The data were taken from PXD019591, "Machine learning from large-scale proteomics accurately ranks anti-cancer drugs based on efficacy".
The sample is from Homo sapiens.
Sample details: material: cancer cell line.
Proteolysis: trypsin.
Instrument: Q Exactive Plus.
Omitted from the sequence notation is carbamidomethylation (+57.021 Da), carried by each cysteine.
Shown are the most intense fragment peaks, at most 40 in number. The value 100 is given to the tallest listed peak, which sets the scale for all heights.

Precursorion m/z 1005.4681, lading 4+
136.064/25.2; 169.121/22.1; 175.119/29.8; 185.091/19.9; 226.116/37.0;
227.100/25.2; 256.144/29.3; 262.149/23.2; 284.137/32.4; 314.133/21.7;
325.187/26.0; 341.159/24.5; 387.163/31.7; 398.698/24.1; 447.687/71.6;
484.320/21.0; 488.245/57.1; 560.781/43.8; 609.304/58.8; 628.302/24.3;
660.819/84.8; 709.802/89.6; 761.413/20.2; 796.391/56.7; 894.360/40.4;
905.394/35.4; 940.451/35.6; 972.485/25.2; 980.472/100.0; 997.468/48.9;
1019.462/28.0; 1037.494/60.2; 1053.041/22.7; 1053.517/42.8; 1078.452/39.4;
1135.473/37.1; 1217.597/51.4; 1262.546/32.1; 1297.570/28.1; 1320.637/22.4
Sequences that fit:
* QSHFPETLGPPSASSPESPVLAASPEPWGPSPAAS[+79.9663]PESR (90%)
PTMs: phosphorylation on S35
Chemical formula: C174H261N46O62P
Monoisotopic mass: 4017.8422 Da
Intensity explained: 64%
Bonds covered: 9 of 38
Source protein: Chromosome alignment-maintaining phosphoprotein 1 (CHAMP1, Q96JM3)
Protein positions: 230-268
Protein's organism: Homo sapiens
Measured neutral mass: 4017.843 Da
Order taken from the database: Q1-L8, P10-E26, P27-W28, P30-S31, P32-S35, P36-E37
Annotation: y1 = 175.119 | internal PS = 185.091 | internal PE = 227.100 | internal PW-CO = 256.144 | y2 = 262.149 | internal PW = 284.137 | internal SPE = 314.133 | internal PWG = 341.159 | y8-H3PO4 2+ = 398.698 | y8 2+ = 447.687 | y4 = 488.245 | y6-H3PO4 = 628.302 | y13-H3PO4 2+ = 660.819 | y13 2+ = 709.802 | y8-H3PO4 = 796.391 | y8 = 894.360 | b8 = 940.451 | y10-H3PO4 = 980.472 | b9 = 997.468 | y11-H3PO4 = 1037.494 | y10 = 1078.452 | y11 = 1135.473 | y13-H3PO4 = 1320.637